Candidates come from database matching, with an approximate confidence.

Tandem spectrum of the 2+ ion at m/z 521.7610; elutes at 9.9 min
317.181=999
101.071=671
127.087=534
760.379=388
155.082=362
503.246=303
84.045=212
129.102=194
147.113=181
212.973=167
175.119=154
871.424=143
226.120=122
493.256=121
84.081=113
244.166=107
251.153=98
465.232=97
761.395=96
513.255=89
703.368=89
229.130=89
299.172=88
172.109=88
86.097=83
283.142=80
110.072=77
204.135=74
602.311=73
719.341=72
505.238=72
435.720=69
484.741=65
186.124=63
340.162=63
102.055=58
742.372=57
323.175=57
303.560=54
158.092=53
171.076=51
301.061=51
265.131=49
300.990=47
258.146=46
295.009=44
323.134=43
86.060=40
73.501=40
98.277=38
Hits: {"GPQGTVGEP[+15.9949]GK": 0.90}
PTMs: oxidation on P9
Theoretical neutral mass: 1041.5091 Da
Precursor error: -1.6 ppm
Intensity explained: 77%
Bonds covered: 9 of 10
Protein: Collagen alpha-2(VI) chain (COL6A2, A0AAA9TXG2)
Protein positions: 483-493
Taxon: Bos taurus
Precursor neutral mass: 1041.507 Da
Stretches of unproven order: G7-E8
Marked peaks:
* 84.045 = immonium E-H2O
* 84.081 = immonium K-NH3
* 101.071 = immonium Q
* 102.055 = immonium E
* 127.087 = a2
* 129.102 = y1-H2O
* 147.113 = y1
* 155.082 = b2
* 171.076 = int. P[+15.9949]G
* 186.124 = y2-H2O
* 204.135 = y2
* 226.120 = int. PQ
* 258.146 = int. GTV
* 265.131 = b3-H2O
* 283.142 = b3
* 299.172 = y3-H2O
* 317.181 = y3
* 323.134 = b4-NH3
* 340.162 = b4
* 435.720 = y9-H2O 2+
* 484.741 = y10-NH3 2+
* 493.256 = y10 2+
* 503.246 = y5
* 513.255 = p-NH3 2+
* 602.311 = y6
* 703.368 = y7
* 742.372 = y8-H2O
* 760.379 = y8
* 871.424 = y9-NH3

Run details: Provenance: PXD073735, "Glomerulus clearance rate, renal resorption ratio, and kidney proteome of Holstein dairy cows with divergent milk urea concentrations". Sample source (organism): Bos taurus. Sample details: strain: German Holstein; material: kidney cortex and medulla; medium: total mixed ration, 15% crude protein. The digesting enzyme was trypsin. Which instrument? Q Exactive HF.